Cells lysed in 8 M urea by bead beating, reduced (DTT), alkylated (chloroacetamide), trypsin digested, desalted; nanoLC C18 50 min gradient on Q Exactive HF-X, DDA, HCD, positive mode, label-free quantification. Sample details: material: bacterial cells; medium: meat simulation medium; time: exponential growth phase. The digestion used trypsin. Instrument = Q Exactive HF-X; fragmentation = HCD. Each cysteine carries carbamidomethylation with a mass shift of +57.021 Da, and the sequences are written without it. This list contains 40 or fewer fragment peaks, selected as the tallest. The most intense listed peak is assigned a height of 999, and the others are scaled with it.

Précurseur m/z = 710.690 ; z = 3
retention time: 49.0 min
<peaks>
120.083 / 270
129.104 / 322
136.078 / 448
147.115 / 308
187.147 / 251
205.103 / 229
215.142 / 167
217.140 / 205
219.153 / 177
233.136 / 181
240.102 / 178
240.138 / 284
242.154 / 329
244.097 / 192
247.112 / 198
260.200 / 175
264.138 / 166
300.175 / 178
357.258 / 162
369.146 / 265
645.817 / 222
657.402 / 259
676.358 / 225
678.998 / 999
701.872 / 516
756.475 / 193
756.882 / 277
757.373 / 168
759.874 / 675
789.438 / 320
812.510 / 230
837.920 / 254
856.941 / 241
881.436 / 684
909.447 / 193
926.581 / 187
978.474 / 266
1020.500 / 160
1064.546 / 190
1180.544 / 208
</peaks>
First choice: GTVCSLGDN[-17.0265]DAMGLVGDKPLK - outside chance
Measured neutral mass: 2129.048 Da
Peaks accounted for: y1 at 147.115; y2 at 260.200; y3 at 357.258; y6 at 657.402; y7 at 756.475; y9 at 926.581; y15++ at 756.882; y17++ at 856.941; y1-H2O at 129.104; b3-H2O at 240.138